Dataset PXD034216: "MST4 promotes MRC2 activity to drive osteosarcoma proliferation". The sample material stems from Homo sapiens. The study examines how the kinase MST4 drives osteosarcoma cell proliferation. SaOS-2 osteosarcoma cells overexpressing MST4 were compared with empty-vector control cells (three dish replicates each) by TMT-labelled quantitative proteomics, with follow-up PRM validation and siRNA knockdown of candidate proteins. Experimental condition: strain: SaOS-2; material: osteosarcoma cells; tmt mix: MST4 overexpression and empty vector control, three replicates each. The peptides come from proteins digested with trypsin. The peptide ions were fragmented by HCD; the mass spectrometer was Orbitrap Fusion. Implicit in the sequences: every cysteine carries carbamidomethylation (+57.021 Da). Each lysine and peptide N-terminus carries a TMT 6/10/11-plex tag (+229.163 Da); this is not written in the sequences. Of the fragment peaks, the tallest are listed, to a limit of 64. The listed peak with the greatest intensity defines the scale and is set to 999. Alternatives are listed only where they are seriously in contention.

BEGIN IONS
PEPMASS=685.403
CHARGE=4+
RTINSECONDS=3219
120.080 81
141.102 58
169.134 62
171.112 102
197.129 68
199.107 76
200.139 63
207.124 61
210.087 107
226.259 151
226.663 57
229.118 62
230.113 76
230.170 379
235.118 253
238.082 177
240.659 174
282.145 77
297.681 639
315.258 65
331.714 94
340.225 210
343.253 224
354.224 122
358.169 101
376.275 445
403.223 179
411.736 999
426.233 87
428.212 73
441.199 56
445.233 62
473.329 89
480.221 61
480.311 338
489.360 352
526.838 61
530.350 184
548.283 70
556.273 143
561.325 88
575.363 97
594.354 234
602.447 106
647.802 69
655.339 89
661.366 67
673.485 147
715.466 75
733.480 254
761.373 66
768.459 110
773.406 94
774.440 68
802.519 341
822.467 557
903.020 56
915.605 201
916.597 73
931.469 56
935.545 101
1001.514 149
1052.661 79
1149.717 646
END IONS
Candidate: IHNIDIPTTQQVPHIEALLK
Certainty: almost certain
Elemental formula: C119[13C]8H210N30[15N]2O34; Matched intensity: 74%; Bond coverage: 14 of 19; Species: Homo sapiens; Observed mass: 2737.583 Da; Residues the ladder does not order: P7-V12
Matched peaks: [(169.134, "internal VP-CO"), (171.112, "internal PT-CO"), (197.129, "internal VP"), (199.107, "internal PT"), (207.124, "internal PH-CO"), (229.118, "internal ID"), (230.113, "internal TQ"), (230.170, "whole tag"), (235.118, "internal PH"), (240.659, "b2(2+)"), (297.681, "b3(2+)"), (315.258, "a1"), (343.253, "b1"), (354.224, "b4(2+)"), (358.169, "internal TQQ"), (376.275, "y1"), (403.223, "b5-NH3(2+)"), (411.736, "b5(2+)"), (428.212, "internal PTTQ"), (480.221, "internal HNID"), (480.311, "b2"), (489.360, "y2"), (526.838, "y7(2+)"), (548.283, "internal PHIEA"), (556.273, "internal PTTQQ"), (575.363, "y8(2+)"), (594.354, "b3"), (602.447, "y3"), (655.339, "internal PTTQQV"), (661.366, "internal PHIEAL"), (673.485, "y4"), (802.519, "y5"), (822.467, "b5"), (915.605, "y6"), (935.545, "b6"), (1052.661, "y7"), (1149.717, "y8")]